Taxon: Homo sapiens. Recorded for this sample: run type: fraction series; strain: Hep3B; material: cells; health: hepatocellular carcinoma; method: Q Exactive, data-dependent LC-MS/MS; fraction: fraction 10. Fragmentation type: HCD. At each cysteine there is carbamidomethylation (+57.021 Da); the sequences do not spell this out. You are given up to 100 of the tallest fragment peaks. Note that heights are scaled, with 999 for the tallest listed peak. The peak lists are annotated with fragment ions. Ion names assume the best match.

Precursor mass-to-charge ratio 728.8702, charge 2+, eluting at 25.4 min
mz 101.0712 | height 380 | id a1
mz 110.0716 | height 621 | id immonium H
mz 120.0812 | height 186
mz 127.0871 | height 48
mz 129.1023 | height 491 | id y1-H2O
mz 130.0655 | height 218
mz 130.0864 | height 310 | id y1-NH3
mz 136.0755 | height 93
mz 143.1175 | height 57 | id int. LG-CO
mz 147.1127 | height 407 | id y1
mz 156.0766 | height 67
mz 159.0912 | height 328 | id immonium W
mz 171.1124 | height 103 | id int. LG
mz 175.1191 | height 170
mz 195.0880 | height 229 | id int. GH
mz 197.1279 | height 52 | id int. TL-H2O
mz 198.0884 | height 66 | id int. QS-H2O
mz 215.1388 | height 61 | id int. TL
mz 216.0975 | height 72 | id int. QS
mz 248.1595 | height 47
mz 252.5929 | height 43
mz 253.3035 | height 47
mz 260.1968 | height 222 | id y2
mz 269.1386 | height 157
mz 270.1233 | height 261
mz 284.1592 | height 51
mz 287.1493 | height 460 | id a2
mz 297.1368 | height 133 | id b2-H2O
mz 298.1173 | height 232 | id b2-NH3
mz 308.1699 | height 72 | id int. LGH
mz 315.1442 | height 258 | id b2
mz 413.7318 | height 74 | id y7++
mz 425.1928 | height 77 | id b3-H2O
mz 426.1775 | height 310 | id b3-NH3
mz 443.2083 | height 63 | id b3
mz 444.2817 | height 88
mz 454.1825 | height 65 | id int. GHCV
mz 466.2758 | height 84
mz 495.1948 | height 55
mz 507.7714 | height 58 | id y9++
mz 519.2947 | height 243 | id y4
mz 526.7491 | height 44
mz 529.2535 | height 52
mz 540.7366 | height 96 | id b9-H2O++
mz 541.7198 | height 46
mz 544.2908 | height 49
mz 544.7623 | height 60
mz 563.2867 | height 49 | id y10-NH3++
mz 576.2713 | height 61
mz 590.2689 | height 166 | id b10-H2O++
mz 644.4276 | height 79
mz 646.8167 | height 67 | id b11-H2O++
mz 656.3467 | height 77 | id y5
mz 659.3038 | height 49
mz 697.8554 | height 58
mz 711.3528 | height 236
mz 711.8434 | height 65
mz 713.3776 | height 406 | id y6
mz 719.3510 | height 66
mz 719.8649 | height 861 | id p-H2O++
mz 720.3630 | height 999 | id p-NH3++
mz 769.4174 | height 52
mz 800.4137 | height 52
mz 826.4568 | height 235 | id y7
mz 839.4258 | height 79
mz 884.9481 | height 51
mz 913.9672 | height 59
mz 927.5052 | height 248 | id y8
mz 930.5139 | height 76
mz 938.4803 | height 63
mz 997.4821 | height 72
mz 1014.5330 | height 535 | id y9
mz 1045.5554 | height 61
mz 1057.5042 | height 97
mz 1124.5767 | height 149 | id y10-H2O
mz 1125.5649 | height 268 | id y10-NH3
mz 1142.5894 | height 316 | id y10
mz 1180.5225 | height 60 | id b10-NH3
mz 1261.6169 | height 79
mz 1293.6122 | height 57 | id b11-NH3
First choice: QWQSTLGHCVLK (99%)
Molecular formula: C64H101N19O18S
Monoisotopic mass: 1455.7293 Da
Bond coverage: 9 of 11
Protein's organism: Homo sapiens
Measured neutral mass: 1455.726 Da